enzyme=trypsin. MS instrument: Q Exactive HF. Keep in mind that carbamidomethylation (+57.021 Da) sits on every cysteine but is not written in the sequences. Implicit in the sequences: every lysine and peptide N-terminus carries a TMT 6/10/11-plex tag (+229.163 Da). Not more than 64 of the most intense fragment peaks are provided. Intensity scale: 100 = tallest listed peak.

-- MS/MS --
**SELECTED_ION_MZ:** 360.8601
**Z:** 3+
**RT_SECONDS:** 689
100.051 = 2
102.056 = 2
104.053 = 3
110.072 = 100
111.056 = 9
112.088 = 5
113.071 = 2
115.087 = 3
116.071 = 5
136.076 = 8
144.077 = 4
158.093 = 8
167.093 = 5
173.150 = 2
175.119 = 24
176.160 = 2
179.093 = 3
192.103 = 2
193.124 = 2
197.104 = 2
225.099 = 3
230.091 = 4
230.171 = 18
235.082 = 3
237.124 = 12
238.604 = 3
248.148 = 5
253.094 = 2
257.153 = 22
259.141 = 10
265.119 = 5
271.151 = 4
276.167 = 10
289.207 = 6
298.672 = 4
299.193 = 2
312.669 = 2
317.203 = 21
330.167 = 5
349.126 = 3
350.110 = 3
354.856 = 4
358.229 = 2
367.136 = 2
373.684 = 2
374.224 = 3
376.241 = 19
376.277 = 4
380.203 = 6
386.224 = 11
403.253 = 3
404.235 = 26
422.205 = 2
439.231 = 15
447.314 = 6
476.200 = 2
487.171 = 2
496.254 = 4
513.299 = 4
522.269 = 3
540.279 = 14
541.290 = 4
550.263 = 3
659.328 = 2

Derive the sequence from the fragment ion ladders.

At charge 3+, a precursor m/z of 360.8601 gives a neutral mass of 1079.558 Da.

Stepping through the y ions from the C-terminus, beginning from water plus a proton (19.018):
y1 175.119: +156.101 = R
y2 276.167: +101.048 = T
y3 439.231: +163.064 = Y
y4 540.279: +101.048 = T
From: last y ion; to: whole peptide (MH+); difference: 540.29 = a gap, not read here

b-ion series, N-terminus onward, starting at 1.007 (a proton):
b1 317.203: +316.196 = S with the terminal +229.16
b2 404.235: +87.032 = S
b3 541.290: +137.055 = H

The assignment is SSHTYTR, and calculation gives its mass as 1079.556 Da.

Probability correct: 99%
Interpreted peaks: 110.072: imm H, 112.088: imm R-NH3, 136.076: imm Y, 158.093: y1-NH3, 175.119: y1, 197.104: internal-SH-CO, 225.099: internal-SH, 230.171: whole tag, 237.124: internal-TY-CO, 259.141: y2-NH3, 265.119: internal-TY, 271.151: b3^2, 276.167: y2, 289.207: a1, 312.669: b4-H2O^2, 317.203: b1, 330.167: y5-H2O^2, 354.856: parent-H2O^3, 373.684: y6-H2O^2, 376.241: a2, 386.224: b2-H2O, 404.235: b2, 422.205: y3-NH3, 439.231: y3, 513.299: a3, 522.269: y4-H2O, 540.279: y4, 541.290: b3, 659.328: y5-H2O